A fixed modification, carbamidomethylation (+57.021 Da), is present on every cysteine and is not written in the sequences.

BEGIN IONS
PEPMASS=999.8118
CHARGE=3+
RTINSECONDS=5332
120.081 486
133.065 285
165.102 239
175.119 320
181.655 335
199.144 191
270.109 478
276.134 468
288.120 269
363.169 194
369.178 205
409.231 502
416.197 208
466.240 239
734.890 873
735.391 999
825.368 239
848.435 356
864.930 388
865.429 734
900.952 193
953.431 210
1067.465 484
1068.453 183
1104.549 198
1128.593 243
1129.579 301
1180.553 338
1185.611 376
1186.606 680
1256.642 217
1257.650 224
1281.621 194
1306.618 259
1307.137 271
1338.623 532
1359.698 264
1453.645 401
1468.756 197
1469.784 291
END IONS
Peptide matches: {"DATVGDMTSTFNFAAPPNPSKPNLDHPR": "tentative, 60%", "something unlisted": "tentative, 40%"}
Peaks accounted for: {"175.119": "y1", "409.231": "y3", "848.435": "y7", "1468.756": "y13", "734.890": "y13++", "288.120": "b3", "1256.642": "y11-H2O", "1257.650": "y11-NH3", "270.109": "b3-H2O", "369.178": "b4-H2O", "363.169": "internal TFN", "120.081": "imm F", "735.391": "y13++ iso1"}

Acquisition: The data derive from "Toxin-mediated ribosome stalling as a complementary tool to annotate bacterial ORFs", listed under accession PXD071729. The sample comes from Mycobacterium tuberculosis H37Rv. Protease used: trypsin. Instrument | Orbitrap Eclipse.